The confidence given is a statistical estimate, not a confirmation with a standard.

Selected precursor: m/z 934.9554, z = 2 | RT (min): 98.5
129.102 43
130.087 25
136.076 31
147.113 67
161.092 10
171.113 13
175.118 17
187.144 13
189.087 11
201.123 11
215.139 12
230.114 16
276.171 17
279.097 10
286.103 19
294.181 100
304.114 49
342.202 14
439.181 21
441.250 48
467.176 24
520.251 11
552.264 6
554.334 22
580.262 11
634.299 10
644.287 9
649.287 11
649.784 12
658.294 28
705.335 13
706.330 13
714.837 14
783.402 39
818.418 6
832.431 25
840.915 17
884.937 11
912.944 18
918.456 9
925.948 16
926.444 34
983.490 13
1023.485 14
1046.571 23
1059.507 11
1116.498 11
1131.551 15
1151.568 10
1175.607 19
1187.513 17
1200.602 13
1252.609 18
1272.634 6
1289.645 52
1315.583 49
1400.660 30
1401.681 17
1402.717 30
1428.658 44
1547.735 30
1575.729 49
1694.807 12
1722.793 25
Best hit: none found
Observed mass: 1867.896 Da

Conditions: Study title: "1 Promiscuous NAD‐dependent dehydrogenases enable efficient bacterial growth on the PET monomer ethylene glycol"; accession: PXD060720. Origin (species): Paracoccus denitrificans SD1. Cell pellets lysed in detergent with heat and sonication, reduced (TCEP), alkylated (iodoacetamide), SP3 cleanup and tryptic digest, C18 desalting; nanoLC C18 reversed-phase, Orbitrap, data-independent acquisition. Experimental condition: material: cells. Proteins were digested with trypsin. Acquired on Orbitrap Exploris 480 with HCD.